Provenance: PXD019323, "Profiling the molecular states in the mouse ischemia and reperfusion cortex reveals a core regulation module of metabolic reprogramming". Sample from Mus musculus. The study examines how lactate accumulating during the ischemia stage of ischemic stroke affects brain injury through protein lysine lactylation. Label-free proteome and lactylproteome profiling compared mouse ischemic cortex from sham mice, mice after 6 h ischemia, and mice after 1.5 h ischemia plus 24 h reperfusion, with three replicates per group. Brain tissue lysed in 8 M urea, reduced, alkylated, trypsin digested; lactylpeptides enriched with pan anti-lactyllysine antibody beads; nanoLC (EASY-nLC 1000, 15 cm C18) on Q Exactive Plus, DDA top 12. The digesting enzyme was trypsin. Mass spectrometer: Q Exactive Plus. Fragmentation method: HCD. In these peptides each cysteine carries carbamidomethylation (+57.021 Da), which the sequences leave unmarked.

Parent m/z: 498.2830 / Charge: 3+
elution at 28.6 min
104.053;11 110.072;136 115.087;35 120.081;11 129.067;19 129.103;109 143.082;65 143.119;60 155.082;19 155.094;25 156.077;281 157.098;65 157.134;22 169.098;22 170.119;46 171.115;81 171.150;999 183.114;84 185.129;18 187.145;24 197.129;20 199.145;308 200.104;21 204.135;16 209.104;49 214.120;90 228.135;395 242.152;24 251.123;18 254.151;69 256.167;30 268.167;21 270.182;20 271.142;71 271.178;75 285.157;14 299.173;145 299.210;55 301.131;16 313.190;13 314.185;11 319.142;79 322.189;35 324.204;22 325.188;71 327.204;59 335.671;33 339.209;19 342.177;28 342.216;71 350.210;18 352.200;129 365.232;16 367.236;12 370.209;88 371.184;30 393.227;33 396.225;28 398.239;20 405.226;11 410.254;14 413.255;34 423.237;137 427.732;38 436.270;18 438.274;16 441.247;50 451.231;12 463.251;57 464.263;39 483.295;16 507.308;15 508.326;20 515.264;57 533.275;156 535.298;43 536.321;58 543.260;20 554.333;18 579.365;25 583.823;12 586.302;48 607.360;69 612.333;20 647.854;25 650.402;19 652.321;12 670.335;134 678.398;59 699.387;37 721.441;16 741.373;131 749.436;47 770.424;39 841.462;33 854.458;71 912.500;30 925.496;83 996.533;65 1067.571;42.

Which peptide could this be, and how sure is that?
1) VVAGVAAALAHK(+86.04)YH: 90%

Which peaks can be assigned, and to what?
156.077 [y1+], 319.142 [y2+], 533.275 [y3+], 670.335 [y4+], 335.671 [y4++], 741.373 [y5+], 854.458 [y6+], 427.732 [y6++], 925.496 [y7+], 463.251 [y7++], 996.533 [y8+], 1067.571 [y9+], 583.823 [y10++], 612.333 [y11++], 647.854 [y12++], 199.145 [b2+], 270.182 [b3+], 327.204 [b4+], 301.131 [y2-H2O+], 515.264 [y3-H2O+], 652.321 [y4-H2O+], 171.150 [a2+], 299.210 [a4+], 115.087 [internal AA-CO], 129.067 [internal AG], 129.103 [internal GV-CO], 143.082 [internal AA], 143.119 [internal VA-CO], 157.098 [internal GV], 157.134 [internal AL-CO], 171.115 [internal VA], 185.129 [internal AL], 209.104 [internal AH], 214.120 [internal AAA], 228.135 [internal VAG], 242.152 [internal VAA], 256.167 [internal AAL], 299.173 [internal AGVA], 313.190 [internal VAAA], 322.189 [internal LAH], 324.204 [internal HK(+86.04)-CO], 352.200 [internal HK(+86.04)], 393.227 [internal ALAH], 423.237 [internal AHK(+86.04)], 536.321 [internal LAHK(+86.04)], 586.302 [internal AHK(+86.04)Y], 110.072 [imm. H]

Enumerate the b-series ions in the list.
b2, b3 and b4.

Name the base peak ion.
That peak, m/z 171.150, is a2+: the first 2 residues (VV), charge 1+, minus CO.